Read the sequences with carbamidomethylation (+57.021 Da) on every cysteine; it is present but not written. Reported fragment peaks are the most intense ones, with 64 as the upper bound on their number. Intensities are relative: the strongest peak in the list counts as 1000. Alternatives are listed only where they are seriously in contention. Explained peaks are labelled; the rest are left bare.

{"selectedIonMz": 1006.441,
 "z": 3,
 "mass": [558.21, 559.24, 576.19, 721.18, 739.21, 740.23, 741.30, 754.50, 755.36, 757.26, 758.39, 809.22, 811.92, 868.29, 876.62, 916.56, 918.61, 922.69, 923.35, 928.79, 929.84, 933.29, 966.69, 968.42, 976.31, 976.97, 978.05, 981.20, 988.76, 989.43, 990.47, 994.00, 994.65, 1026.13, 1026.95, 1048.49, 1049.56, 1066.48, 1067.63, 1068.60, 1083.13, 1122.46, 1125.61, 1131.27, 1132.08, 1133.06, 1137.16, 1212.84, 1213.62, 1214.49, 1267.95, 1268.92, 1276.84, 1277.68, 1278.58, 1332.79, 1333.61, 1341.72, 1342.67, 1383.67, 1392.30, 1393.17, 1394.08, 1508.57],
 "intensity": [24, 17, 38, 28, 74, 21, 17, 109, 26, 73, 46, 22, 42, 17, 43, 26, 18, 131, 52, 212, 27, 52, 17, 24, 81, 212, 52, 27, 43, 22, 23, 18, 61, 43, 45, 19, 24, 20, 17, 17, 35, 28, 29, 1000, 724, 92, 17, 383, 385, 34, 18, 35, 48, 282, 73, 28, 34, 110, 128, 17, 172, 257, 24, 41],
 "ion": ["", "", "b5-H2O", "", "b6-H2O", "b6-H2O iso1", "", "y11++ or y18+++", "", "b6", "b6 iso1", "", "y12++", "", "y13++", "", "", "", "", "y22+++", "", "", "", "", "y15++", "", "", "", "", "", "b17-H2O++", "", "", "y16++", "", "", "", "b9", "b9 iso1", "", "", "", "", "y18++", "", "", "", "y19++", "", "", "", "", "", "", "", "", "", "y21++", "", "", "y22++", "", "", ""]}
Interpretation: SFTEEYPIVSIEDPFDQDDWEHYR, 0.90
Modified residues: none
Theoretical neutral mass: 3016.3039 Da
Explained intensity: 43%
Cleavages seen: 8 of 23
Protein match: phosphopyruvate hydratase (KP509_03G018000, A0A8T2V0M1)
Organism: Ceratopteris richardii
Precursor neutral mass: 3016.301 Da
Order not shown by the fragments: S1-F2, P7-I8, S10-I11, D13-R24

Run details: Source species: Ceratopteris richardii. The sample: run type: fraction series; material: frond extract; extract: native extract, size exclusion chromatography. Digestion: trypsin. Acquired on Orbitrap Fusion. MS2 resolution: low (0.5 m/z tolerance).